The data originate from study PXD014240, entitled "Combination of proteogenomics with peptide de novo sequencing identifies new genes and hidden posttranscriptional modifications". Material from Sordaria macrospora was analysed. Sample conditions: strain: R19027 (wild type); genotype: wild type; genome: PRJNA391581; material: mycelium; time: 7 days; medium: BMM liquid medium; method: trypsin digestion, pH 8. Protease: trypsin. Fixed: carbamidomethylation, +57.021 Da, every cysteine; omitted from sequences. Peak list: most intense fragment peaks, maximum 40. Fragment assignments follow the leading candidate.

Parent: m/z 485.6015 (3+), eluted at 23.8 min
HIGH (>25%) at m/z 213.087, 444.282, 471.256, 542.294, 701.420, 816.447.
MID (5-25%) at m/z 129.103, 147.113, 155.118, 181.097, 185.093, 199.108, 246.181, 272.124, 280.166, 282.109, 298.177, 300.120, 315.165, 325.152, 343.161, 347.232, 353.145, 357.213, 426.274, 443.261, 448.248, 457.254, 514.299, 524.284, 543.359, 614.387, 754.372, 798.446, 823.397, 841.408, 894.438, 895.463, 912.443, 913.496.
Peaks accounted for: 147.113 y1 +K; 246.181 y2 +V; 347.232 y3 +T; 444.282 y4 +P; 614.387 y6 +AV; 701.420 y7 +S; 816.447 y8 +D; 913.496 y9 +P; 457.254 y9(2+); 315.165 b3 +KAD; 471.256 b5 +GV; 542.294 b6 +A; 754.372 b8 +PD; 841.408 b9 +S; 912.443 b10 +A; 129.103 y1-18; 426.274 y4-18; 448.248 y9-18(2+); 524.284 b6-18; 823.397 b9-18; 894.438 b10-18; 443.261 a5; 514.299 a6; 181.097 internal PT-18; 185.093 internal PD-28; 199.108 internal PT; 213.087 internal PD; 272.124 internal DGV; 280.166 internal VPT-18; 282.109 internal PDS-18; 298.177 internal VPT; 300.120 internal PDS; 343.161 internal ADGV
Top candidate: KADGVAPDSAVPTVK, probability 99%
Modifications: none
Formula: C63H107N17O22
Theoretical neutral mass: 1453.7777 Da
Cleavages seen: 11 of 14
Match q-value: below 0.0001
From protein: Poly(A) polymerase (SMACR_01938, A0A8S8ZM70)
Residues: 468-482
Species: Sordaria macrospora